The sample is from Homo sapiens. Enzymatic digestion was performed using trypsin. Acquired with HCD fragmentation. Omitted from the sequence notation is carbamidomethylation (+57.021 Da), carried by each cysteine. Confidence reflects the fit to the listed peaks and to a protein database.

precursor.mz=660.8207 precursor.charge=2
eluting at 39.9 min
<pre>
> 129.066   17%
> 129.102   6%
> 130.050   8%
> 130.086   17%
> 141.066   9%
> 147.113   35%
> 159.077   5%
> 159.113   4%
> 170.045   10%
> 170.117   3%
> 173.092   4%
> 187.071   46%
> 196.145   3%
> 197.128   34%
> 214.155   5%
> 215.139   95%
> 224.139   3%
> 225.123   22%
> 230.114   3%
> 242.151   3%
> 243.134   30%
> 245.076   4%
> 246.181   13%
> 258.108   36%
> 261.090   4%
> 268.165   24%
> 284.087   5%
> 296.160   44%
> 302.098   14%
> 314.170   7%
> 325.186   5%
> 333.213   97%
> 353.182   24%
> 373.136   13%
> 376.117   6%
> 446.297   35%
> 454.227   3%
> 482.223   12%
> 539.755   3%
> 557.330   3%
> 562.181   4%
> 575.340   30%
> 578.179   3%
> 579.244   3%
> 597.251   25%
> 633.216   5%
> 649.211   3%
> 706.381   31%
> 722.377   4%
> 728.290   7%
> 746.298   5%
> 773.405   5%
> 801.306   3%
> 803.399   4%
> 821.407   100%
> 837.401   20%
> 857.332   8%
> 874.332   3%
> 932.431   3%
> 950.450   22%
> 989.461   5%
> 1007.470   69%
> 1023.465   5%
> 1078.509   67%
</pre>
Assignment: Q[+0.9840]LAGEDMEISVK
How sure: 0.99
Modified residues: deamidation on Q1; Chemical formula: C55H93N13O22S; Monoisotopic mass: 1319.6279 Da; Backbone bonds with an ion: 10 of 11; Observed mass: 1319.627 Da; Stretches of unproven order: Q1-L2
Ions assigned: internal-AG 129.066 | y(1)-H2O 129.102 | y(1)-NH3 130.086 | y(1) 147.113 | internal-GE-CO 159.077 | internal-GE 187.071 | a(2) 215.139 | b(2)-H2O 225.123 | internal-LAG 242.151 | b(2) 243.134 | internal-ED 245.076 | y(2) 246.181 | internal-AGE 258.108 | internal-ME 261.090 | internal-GED-H2O 284.087 | b(3)-H2O 296.160 | internal-GED 302.098 | b(3) 314.170 | y(3) 333.213 | b(4)-H2O 353.182 | internal-AGED 373.136 | internal-EDM 376.117 | y(4) 446.297 | b(5)-H2O 482.223 | y(10)++ 539.755 | y(5)-H2O 557.330 | y(5) 575.340 | b(6)-H2O 597.251 | y(6) 706.381 | b(7)-H2O 728.290 | b(7) 746.298 | y(7)-H2O 803.399 | y(7) 821.407 | b(8)-H2O 857.332 | y(8)-H2O 932.431 | y(8) 950.450 | y(9)-H2O 989.461 | y(9) 1007.470 | y(10) 1078.509